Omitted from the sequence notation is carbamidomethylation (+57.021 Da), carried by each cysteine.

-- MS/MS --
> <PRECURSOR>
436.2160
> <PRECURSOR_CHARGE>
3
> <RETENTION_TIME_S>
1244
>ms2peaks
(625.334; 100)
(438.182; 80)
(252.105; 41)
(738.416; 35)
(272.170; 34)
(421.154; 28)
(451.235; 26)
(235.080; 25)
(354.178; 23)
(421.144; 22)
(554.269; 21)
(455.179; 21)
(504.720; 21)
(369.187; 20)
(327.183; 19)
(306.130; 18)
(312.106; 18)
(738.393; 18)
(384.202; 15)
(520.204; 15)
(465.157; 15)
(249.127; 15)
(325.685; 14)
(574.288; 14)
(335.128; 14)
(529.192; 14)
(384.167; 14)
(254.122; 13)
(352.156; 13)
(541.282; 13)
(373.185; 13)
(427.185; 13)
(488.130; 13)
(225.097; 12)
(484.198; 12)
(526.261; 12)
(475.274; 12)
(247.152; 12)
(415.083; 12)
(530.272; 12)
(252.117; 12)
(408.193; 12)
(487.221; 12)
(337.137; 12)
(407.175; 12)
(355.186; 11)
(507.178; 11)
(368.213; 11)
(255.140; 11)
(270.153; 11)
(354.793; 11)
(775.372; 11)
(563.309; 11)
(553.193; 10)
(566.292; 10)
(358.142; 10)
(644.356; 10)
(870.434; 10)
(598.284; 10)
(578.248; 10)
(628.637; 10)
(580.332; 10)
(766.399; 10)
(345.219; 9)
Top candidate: NHWMLVT(-18.01)GNPR 65%
Peak annotations:
625.334	y_6
438.182	b_3
252.105	b_2
738.416	y_7
272.170	y_2
421.154	b_3-NH3
235.080	b_2-NH3
455.179	internal HWM
369.187	y_3-NH3
352.156	internal T(-18.01)GNP
526.261	y_5
530.272	internal WMLV
255.140	y_2-NH3

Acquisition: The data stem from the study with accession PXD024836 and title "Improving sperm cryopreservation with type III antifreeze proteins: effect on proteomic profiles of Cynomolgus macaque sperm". Sample conditions: organism: Macaca fascicularis; material: sperm. The proteins were cleaved with trypsin. Recorded on timsTOF Pro.